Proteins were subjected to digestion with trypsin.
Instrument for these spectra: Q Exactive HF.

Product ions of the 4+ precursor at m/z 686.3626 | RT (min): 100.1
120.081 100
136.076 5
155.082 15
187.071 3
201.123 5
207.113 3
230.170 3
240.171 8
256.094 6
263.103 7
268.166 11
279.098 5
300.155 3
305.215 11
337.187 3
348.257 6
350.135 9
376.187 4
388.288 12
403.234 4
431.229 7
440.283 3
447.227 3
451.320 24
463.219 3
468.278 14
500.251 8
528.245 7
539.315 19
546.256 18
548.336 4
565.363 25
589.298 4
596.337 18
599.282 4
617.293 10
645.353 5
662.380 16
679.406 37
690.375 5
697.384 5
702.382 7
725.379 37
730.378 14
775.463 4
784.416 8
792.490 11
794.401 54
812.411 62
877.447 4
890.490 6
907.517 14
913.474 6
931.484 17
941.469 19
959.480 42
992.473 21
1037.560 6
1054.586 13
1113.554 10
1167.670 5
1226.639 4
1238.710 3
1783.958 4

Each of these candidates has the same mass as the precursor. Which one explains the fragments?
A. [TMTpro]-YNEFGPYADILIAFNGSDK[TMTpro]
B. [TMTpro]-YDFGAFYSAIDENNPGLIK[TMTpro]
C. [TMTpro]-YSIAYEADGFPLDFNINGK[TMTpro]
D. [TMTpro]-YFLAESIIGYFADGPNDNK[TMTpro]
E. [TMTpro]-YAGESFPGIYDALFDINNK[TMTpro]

[TMTpro]-YAGESFPGIYDALFDINNK[TMTpro] (E).

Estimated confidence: 0.99
Peak labels:
m/z 120.081: F immonium
m/z 136.076: Y immonium
m/z 155.082: PG internal
m/z 187.071: GE internal
m/z 263.103: FD internal
m/z 268.166: PGI internal
m/z 279.098: YD internal
m/z 300.155: DAL internal
m/z 305.215: whole tag
m/z 350.135: YDA internal
m/z 376.187: LFD internal
m/z 431.229: PGIY internal
m/z 440.283: a1
m/z 447.227: DALF internal
m/z 451.320: y1
m/z 463.219: IYDA internal
m/z 468.278: b1
m/z 539.315: b2
m/z 546.256: PGIYD internal
m/z 548.336: y2-NH3
m/z 565.363: y2
m/z 596.337: b3
m/z 617.293: PGIYDA internal
m/z 662.380: y3-NH3
m/z 679.406: y3
m/z 697.384: a4
m/z 725.379: b4
m/z 775.463: y4-NH3
m/z 784.416: a5
m/z 792.490: y4
m/z 794.401: b5-H2O
m/z 812.411: b5
m/z 890.490: y5-NH3
m/z 907.517: y5
m/z 931.484: a6
m/z 941.469: b6-H2O
m/z 959.480: b6
m/z 1037.560: y6-NH3
m/z 1054.586: y6
m/z 1113.554: b8
m/z 1167.670: y7
m/z 1226.639: b9
m/z 1238.710: y8
m/z 1783.958: y13